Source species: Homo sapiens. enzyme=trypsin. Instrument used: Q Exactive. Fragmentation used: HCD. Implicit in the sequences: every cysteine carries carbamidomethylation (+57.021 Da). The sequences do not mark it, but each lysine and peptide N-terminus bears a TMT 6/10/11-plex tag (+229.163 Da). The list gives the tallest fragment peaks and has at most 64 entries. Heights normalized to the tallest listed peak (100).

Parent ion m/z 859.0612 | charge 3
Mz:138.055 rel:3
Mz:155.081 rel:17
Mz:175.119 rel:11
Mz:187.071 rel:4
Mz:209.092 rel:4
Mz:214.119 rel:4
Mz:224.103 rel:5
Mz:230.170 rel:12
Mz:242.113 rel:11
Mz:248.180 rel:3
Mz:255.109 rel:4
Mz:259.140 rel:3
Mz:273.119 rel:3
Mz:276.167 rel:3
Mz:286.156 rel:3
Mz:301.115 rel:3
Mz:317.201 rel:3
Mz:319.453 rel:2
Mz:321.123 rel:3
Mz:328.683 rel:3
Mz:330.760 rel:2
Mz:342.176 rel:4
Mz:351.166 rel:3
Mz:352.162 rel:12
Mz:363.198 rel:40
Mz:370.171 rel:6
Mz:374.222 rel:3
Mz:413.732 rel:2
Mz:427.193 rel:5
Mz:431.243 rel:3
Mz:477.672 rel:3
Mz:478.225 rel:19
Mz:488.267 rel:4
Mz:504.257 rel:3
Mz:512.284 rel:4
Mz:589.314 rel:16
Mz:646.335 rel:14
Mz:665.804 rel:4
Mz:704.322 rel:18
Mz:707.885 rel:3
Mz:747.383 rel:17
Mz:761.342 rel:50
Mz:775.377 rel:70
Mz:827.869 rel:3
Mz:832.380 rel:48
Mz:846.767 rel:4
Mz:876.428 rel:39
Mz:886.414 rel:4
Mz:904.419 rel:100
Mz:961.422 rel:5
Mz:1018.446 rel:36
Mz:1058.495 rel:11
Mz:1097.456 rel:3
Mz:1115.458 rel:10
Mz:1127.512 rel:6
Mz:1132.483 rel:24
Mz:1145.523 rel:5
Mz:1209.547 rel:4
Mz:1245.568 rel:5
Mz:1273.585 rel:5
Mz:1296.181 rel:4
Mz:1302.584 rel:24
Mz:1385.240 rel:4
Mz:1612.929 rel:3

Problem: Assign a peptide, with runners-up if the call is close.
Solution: SGGGTGEEPGSQGLNGEAGPEDSTR [99%]

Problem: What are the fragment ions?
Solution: 155.081 int. PG, 175.119 y1, 187.071 int. GE, 224.103 int. PGS-H2O, 230.170 cleaved tag, 242.113 int. PGS, 255.109 int. GSQ-H2O, 259.140 y2-NH3, 273.119 int. GSQ, 276.167 y2, 301.115 int. NGE, 317.201 b1, 342.176 int. GLNG, 363.198 y3, 370.171 int. PGSQ, 374.222 b2, 427.193 int. PGSQG, 431.243 b3, 478.225 y4, 488.267 b4, 589.314 b5, 646.335 b6, 704.322 y6, 747.383 a7, 761.342 y7, 775.377 b7, 827.869 y17-NH3^2, 832.380 y8, 876.428 a8, 886.414 b8-H2O, 904.419 b8, 961.422 y9, 1018.446 y10, 1058.495 b10, 1115.458 y11-NH3, 1127.512 b11-H2O, 1132.483 y11, 1145.523 b11, 1245.568 y12, 1273.585 b12, 1302.584 y13